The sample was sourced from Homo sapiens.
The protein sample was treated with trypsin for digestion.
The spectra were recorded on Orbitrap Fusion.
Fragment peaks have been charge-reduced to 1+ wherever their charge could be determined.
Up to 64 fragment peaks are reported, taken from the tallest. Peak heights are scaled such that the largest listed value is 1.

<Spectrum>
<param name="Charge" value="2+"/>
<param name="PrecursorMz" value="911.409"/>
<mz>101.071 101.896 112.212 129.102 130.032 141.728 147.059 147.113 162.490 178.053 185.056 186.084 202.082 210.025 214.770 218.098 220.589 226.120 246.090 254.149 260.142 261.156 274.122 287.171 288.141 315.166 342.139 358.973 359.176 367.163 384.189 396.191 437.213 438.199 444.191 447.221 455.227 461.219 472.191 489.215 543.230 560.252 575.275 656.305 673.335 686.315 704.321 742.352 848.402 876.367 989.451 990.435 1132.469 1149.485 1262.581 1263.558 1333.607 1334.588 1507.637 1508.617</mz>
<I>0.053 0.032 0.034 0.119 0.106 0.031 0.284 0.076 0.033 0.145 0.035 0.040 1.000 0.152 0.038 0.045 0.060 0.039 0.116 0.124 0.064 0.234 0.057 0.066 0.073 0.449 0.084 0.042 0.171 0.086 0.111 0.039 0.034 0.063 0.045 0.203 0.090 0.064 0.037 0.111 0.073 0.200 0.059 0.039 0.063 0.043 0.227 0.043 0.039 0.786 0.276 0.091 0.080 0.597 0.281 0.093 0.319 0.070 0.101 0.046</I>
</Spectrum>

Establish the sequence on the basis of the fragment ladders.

At charge 2+, a precursor m/z of 911.409 gives a neutral mass of 1820.803 Da.

y ladder from the C-terminus, baseline water + proton = 19.018:
y1 147.113: +128.095 = K
y2 261.156: +114.043 = N
y? 447.221: +186.065 = a gap consistent with W, or A + D, or E + G
y? 575.275: +128.054 = Q
y? 704.321: +129.046 = E
y? 876.367: +172.046 = a gap consistent with D + G
y? 989.451: +113.084 = L/I
y? 1149.485: +160.034 = C(+57.02)
y? 1262.581: +113.096 = L/I
y? 1333.607: +71.026 = A
y? 1507.637: +174.030 = a gap of unknown composition
MH+ - last y ion: 314.17 = a gap consistent with K + W

Start at 1.007 (a proton) and follow the b series from the N-terminus:
b2 202.082: +201.075 = a gap consistent with N + S
b3 315.166: +113.084 = L/I
b? 489.215: +174.049 = perhaps S + S
b? 560.252: +71.037 = A
b? 673.335: +113.083 = L/I

Sequence with mass gaps: {201.075}L{174.049}ALC(cam)L{172.046}EQ{186.065}NK. Mass does not tell L from I, so L stands for either.

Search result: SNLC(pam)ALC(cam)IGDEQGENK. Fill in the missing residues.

The gap of 201.075 is SN, calculated 201.075.
The gap of 174.049 is C(pam), calculated 174.046.
The gap of 172.046 is GD, calculated 172.048.
The gap of 186.065 is GE, calculated 186.064.
Its calculated mass is 1820.803 Da, and the precursor gives 1820.803.

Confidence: 0.90
Peak labels:
ion	m/z
y1	147.113
y2	261.156
y4	447.221
y5	575.275
y6	704.321
y8	876.367
y9	989.451
y10	1149.485
y11	1262.581
y12	1333.607
y13	1507.637
b2	202.082
b3	315.166
b4	489.215
b5	560.252
b6	673.335
y1-18	129.102
y6-18	686.315
y10-17	1132.469
b2-17	185.056
b4-17	472.191
b5-17	543.230
b6-17	656.305
a3	287.171
a4	461.219
internal C(pam)A-28	218.098
internal C(pam)A	246.090
internal LC(cam)	274.122
internal LC(pam)A	359.176
immonium Q	101.071